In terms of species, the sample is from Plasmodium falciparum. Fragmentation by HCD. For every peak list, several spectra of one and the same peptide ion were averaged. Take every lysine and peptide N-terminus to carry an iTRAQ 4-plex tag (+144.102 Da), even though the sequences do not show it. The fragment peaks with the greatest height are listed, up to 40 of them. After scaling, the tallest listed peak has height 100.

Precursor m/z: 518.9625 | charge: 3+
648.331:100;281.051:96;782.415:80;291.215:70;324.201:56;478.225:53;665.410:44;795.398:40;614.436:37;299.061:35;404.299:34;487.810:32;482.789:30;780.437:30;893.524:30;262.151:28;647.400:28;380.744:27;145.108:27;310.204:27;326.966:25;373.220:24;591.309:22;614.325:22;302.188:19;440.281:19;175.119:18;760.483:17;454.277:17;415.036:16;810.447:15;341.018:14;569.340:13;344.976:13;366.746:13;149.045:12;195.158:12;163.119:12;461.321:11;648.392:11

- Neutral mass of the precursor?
  Mass (neutral) 1553.866 Da, computed as (m/z − 1.00728) × 3.

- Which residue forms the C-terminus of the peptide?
  The residue is arginine (R).

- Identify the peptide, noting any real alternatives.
  KTELFGISESR
Assignment confidence: high, 99%
Other candidates: none in contention

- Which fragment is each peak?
  145.108 is intact tag, 175.119 is y1, 262.151 is y2, 324.201 is b3 2+, 380.744 is b4 2+, 454.277 is b5 2+, 478.225 is y4, 482.789 is b6 2+, 591.309 is y5, 647.400 is b3, 648.331 is y6, 648.392 is b3 iso1, 760.483 is b4, 795.398 is y7

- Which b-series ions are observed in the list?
  b3, b4, b5 and b6.

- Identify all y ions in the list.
  y1, y2, y4, y5, y6 and y7.